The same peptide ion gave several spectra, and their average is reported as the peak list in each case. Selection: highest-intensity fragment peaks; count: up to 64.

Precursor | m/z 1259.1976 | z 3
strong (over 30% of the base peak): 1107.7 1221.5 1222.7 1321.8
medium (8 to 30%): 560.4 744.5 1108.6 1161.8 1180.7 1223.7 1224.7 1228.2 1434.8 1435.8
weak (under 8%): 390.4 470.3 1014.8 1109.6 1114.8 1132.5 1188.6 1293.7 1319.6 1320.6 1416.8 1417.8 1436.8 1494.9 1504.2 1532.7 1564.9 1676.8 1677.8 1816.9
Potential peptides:
- S[+79.9663]TKEETFNNENDIEGNT[+79.9663]EEIVDTFDALGLNEK | 20%
- S[+79.9663]TKEET[+79.9663]FNNENDIEGNTEEIVDTFDALGLNEK | 15%
- S[+79.9663]T[+79.9663]KEETFNNENDIEGNTEEIVDTFDALGLNEK | 15%
- ST[+79.9663]KEETFNNENDIEGNT[+79.9663]EEIVDTFDALGLNEK | 10%
Too few site-determining ions to place the modification firmly.
Interpreted peaks for the leading candidate: 390.4 = y3 | 560.4 = y5 | 744.5 = y7 | 1107.7 = y10 | 1108.6 = y10 isotope | 1222.7 = y11 | 1223.7 = y11 isotope | 1228.2 = b20^2+ | 1321.8 = y12 | 1416.8 = y13-18 | 1434.8 = y13 | 1435.8 = y13 isotope

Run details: The sample was obtained from Plasmodium falciparum. Note that fragmentation was by CID. Fragments were measured at unit resolution, so match them within 0.5 m/z.